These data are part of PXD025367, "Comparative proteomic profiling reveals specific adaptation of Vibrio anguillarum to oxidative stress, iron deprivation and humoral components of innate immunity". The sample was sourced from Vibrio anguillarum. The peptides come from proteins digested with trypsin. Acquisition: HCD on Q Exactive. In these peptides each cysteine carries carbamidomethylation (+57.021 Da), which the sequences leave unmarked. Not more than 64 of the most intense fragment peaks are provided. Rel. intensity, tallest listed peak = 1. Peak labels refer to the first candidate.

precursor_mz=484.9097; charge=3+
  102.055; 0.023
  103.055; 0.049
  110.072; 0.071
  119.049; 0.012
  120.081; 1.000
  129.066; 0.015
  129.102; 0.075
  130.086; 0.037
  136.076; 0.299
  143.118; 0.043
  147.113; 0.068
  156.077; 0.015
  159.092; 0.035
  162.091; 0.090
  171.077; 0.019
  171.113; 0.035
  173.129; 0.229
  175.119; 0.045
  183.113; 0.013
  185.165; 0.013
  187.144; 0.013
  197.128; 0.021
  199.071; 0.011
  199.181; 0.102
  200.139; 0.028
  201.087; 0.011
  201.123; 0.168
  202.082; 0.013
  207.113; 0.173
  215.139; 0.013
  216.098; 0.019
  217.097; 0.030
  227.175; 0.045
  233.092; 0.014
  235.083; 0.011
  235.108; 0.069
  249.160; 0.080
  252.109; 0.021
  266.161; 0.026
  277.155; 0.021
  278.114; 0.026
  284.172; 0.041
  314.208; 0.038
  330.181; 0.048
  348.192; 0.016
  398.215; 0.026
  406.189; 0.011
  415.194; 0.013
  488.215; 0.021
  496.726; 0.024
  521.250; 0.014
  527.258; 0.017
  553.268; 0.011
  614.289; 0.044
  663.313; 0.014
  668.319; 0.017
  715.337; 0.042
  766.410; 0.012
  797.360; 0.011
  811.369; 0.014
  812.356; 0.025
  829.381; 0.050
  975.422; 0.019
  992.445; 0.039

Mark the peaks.
mz,ion
147.113,y1
284.172,y2
398.215,y3
527.258,y4
614.289,y5
715.337,y6
829.381,y7
415.194,y7 2+
992.445,y8
496.726,y8 2+
553.268,y9 2+
235.108,b2
348.192,b3
129.102,y1-H2O
130.086,y1-NH3
266.161,y2-H2O
811.369,y7-H2O
812.356,y7-NH3
406.189,y7-H2O 2+
975.422,y8-NH3
488.215,y8-NH3 2+
217.097,b2-H2O
330.181,b3-H2O
207.113,a2
173.129,int. SL-CO
183.113,int. SL-H2O
199.181,int. LL-CO
201.123,int. SL
216.098,int. NT
227.175,int. LL
249.160,int. LY-CO
252.109,int. NH
277.155,int. LY
278.114,int. YN
314.208,int. SLL
102.055,immonium E
110.072,immonium H
120.081,immonium F
136.076,immonium Y

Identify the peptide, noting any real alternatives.
1. FSLLYNTSENHK	0.99

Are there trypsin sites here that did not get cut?
Zero.

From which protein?
Oligopeptide ABC transporter substrate-binding protein OppA (EAY07_03510, A0AAW4ACH6), residues 398 to 409; number of other genes with the same peptide: 3.

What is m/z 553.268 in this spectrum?
The peak at m/z 553.268 belongs to y9 2+, i.e. the last 9 residues (LYNTSENHK), charge 2+.